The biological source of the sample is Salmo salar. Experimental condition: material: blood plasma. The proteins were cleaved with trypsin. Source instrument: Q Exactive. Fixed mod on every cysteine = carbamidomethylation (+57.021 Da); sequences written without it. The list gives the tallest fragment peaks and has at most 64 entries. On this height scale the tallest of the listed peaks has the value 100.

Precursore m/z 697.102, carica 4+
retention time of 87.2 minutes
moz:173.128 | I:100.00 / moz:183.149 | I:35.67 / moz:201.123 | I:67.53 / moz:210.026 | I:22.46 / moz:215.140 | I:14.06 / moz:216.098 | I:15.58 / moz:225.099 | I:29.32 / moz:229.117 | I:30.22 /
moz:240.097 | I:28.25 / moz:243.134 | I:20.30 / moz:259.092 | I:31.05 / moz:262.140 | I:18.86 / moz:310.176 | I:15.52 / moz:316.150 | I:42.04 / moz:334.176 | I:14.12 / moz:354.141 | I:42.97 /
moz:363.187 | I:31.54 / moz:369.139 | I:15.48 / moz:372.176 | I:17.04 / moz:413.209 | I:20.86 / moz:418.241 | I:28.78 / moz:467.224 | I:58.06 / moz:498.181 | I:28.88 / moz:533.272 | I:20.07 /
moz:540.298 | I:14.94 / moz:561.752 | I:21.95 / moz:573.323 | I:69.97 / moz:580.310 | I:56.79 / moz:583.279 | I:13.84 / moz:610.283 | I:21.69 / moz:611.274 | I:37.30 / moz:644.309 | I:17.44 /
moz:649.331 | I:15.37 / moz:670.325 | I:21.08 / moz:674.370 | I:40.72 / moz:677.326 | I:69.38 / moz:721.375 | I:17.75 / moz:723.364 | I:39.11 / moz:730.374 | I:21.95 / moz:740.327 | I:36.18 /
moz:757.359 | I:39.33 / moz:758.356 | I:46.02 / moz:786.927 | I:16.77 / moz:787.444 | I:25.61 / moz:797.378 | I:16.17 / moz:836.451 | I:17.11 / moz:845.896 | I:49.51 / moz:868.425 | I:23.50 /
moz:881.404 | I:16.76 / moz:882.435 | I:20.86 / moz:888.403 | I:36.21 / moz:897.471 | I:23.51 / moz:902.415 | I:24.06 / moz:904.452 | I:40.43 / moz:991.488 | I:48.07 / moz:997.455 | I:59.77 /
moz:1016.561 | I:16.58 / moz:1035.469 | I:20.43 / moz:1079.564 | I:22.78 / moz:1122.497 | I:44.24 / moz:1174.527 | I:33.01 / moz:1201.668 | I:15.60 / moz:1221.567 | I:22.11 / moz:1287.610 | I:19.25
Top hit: QQEELLLKNPIEEVSFMSHDKDR
Estimated probability: 99%
PTMs: none
Formula: C120H193N33O41S
Monoisotopic mass: 2784.3752 Da
Explained intensity: 30%
Backbone bonds with an ion: 11 of 22
Stretches of unproven order: Q1-L5, L6-K8, N9-I11, K21-R23
Fragment annotation: {"y9": 1122.497, "EVS internal": 316.150, "y6": 757.359, "b6-H2O": 723.364, "b5-NH3": 611.274, "y7": 888.403, "y12 2+": 740.327, "b4-NH3": 498.181, "y3": 418.241, "b2-NH3": 240.097, "y15 2+": 902.415, "y18 2+": 1079.564, "y10": 1221.567, "y9 2+": 561.752, "b5-H2O": 610.283, "y5": 670.325, "y8": 1035.469, "y4": 533.272, "b7-H2O": 836.451, "EEL internal": 372.176, "b3-NH3": 369.139, "VSF internal": 334.176}